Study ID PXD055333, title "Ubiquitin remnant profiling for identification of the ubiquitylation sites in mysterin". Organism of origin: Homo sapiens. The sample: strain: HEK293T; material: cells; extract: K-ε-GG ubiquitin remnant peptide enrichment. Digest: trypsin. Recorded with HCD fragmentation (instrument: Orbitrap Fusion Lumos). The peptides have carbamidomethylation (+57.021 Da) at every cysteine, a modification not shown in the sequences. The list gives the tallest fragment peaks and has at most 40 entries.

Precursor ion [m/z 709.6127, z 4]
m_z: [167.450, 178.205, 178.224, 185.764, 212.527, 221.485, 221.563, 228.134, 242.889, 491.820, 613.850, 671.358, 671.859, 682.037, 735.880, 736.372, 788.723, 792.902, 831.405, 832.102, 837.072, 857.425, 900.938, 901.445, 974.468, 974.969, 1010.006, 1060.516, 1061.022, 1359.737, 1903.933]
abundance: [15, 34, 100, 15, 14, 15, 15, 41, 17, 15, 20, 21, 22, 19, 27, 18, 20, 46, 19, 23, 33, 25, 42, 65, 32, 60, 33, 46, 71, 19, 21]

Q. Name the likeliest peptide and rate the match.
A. INVFK[GG]TAFSENEDDESRPAVALIR
Match probability: 99%

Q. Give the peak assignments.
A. 228.134 [b2], 613.850 [y11^2+], 671.358 [y12^2+], 671.859 [y12^2+ iso1], 735.880 [y13^2+], 792.902 [y14^2+], 837.072 [y21^3+], 857.425 [y15^2+], 900.938 [y16^2+], 901.445 [y16^2+ iso1], 974.468 [y17^2+], 974.969 [y17^2+ iso1], 1010.006 [y18^2+], 1060.516 [y19^2+], 1061.022 [y19^2+ iso1]

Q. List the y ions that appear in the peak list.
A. y11, y12, y13, y14, y15, y16, y17, y18, y19 and y21.

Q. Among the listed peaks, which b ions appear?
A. b2.